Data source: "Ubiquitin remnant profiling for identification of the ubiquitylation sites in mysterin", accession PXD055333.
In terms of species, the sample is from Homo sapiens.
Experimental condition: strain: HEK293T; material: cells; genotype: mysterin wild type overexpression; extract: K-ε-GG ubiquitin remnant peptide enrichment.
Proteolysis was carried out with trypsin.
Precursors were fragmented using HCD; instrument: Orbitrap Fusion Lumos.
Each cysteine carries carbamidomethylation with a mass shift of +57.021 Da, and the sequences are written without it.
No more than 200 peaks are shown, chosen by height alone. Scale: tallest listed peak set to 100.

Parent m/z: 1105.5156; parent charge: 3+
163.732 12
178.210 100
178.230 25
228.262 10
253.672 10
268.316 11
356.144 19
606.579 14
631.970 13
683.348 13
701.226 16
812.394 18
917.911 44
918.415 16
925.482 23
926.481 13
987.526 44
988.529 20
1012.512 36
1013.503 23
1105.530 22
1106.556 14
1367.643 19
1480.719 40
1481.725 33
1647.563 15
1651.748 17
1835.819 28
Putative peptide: HGFELVELSPEELPEEDDDFPESTGVK[GG]R
Reliability: very likely
Mods: a diglycine remnant of ubiquitin on K27; Elemental formula: C144H216N36O54; Explained intensity: 53%; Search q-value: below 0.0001; Protein's organism: Homo sapiens; Order not fixed by the main ion series: H1-V6, P10-E12, P14-F20, P21-R28
Labelled peaks: 356.14 PEE internal, 683.35 b6, 701.23 PEEDDD internal, 812.39 b7, 917.91 y15^2+, 918.42 y15^2+ isotope, 925.48 b8, 926.48 b8 isotope, 987.53 y8, 988.53 y8 isotope, 1012.51 b9, 1367.64 b12, 1480.72 b13, 1481.73 b13 isotope